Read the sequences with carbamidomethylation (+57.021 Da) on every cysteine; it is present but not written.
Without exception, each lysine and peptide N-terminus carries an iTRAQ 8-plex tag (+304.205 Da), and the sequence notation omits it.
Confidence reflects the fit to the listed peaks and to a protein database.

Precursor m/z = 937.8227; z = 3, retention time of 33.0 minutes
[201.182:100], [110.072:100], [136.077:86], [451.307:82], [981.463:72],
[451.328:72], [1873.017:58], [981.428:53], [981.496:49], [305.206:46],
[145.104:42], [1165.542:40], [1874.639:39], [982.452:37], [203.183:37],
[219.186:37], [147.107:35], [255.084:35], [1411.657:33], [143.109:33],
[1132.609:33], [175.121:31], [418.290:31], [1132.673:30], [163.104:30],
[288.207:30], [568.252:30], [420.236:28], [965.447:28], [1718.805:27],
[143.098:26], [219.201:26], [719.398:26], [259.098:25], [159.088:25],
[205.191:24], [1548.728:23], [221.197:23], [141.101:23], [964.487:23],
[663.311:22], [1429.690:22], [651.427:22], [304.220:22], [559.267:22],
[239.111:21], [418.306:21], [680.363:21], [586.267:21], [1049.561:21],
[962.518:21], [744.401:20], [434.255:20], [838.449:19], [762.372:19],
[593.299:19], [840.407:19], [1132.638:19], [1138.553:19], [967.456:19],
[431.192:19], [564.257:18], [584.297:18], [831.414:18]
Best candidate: SSNSWDPSYTHIGIDVN(-nh3)SIK
Chance of being right: 35%
Marked peaks: y3+ = 651.427; y8+ = 1132.638; b4+ = 680.363; b6+ = 981.463; b8+ = 1165.542; b12++ = 840.407; b10-H2O+ = 1411.657; b11-H2O+ = 1548.728; b13-H2O+ = 1718.805; internal PSYTH = 586.267; imm H = 110.072; imm Y = 136.077

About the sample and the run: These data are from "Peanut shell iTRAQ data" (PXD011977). The material is from Arachis hypogaea. The sample: run type: fraction series; material: shell; extract: high-pH reversed-phase peptide fraction; itraq channels: mixed treatment conditions. Proteins were subjected to digestion with trypsin. Measurements were performed with TripleTOF 5600 as the instrument.